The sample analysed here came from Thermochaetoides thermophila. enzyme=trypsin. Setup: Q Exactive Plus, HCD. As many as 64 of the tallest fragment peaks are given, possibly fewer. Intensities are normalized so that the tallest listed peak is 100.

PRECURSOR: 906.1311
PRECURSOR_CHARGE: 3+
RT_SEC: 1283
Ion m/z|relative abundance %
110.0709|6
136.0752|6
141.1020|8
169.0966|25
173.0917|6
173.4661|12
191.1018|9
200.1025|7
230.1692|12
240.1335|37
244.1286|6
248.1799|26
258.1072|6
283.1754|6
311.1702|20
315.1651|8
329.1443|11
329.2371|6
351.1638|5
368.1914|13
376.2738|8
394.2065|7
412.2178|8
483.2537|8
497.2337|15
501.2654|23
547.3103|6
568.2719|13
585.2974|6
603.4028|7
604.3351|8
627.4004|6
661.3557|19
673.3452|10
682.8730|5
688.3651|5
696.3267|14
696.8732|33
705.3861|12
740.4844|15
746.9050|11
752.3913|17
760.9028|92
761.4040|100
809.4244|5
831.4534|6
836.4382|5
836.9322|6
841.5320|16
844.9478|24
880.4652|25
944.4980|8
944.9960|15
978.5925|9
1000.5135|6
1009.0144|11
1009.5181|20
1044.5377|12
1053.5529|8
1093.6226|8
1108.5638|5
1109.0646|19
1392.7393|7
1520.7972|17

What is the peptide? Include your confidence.
(tmt)-VLNALTHN(deam)NNAQPAAQEAQPAAATA (98%)

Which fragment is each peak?
b12^2+ iso1 761.4040; b12^2+ 760.9028; int. PAA 240.1335; b11^2+ 696.8732; int. PA 169.0966; b15^2+ 880.4652; b14^2+ 844.9478; y6 501.2654; int. PAAA 311.1702; b17^2+ iso1 1009.5181; b10^2+ 661.3557; b12-17^2+ 752.3913; b12 1520.7972; b6 841.5320; b16^2+ iso1 944.9960; int. PAAQE 497.2337; b5 740.4844; int. AQPA 368.1914; int. PAAQEA 568.2719; cleaved tag 230.1692; b18^2+ 1044.5377; int. AQE 329.1443; b17^2+ 1009.0144; b7 978.5925; y2 191.1018; int. PA-28 141.1020; b8 1093.6226; y6-18 483.2537; int. PAAAT 412.2178; y4-18 315.1651; b16^2+ 944.4980; b9^2+ 604.3351; int. AQ 200.1025; b11 1392.7393; H immonium 110.0709; y3-18 244.1286; b14-17^2+ iso1 836.9322; b4 627.4004; y2-18 173.0917; int. QE 258.1072; b8^2+ 547.3103; b1 329.2371; b19^2+ 1108.5638; b11-17^2+ 688.3651; b13^2+ 809.4244; b14-17^2+ 836.4382

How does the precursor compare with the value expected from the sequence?
The calculated m/z is 906.1332, so the error is -2.4 ppm.